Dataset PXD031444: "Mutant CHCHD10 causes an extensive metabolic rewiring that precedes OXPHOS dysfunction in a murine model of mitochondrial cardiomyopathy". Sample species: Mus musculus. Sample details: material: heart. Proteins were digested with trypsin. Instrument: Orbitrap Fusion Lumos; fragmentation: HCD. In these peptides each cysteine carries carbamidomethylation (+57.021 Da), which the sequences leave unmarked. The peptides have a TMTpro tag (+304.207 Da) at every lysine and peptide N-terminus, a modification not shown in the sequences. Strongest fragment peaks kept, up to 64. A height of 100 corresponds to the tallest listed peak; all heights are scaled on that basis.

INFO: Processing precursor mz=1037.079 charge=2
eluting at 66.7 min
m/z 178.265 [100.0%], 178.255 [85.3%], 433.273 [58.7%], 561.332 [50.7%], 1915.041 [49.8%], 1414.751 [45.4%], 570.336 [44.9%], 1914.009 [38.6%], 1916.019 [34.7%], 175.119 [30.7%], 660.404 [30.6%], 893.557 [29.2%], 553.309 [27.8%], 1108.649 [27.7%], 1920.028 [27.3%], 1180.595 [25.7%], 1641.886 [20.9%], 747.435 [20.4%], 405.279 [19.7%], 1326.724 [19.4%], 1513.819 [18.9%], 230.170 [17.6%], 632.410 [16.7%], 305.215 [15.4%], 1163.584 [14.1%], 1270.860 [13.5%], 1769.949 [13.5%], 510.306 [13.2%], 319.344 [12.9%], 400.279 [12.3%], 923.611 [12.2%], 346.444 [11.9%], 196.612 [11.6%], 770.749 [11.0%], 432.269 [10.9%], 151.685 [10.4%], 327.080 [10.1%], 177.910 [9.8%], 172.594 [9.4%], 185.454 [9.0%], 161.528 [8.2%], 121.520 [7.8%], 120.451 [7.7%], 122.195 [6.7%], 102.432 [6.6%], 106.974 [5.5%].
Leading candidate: QQVSSMSGAPLLPQGLR (prob. 0.99)
PTMs: only the fixed ones
Chemical formula: C83[13C]7H154N24[15N]2O27S
Monoisotopic mass: 2072.1373 Da
Intensity explained: 39%
Cleavages seen: 8 of 16
Species: Mus musculus
Residues whose order the peaks leave open: S5-M6, S7-A9, P10-L12, P13-L16
Peak annotations: y1 175.119 | y5 570.336 | y8 893.557 | y11 1108.649 | y13 1326.724 | b1 433.273 | b2 561.332 | b3 660.404 | b4 747.435 | b9 1180.595 | y5-NH3 553.309 | a1 405.279 | a3 632.410 | tag ion 305.215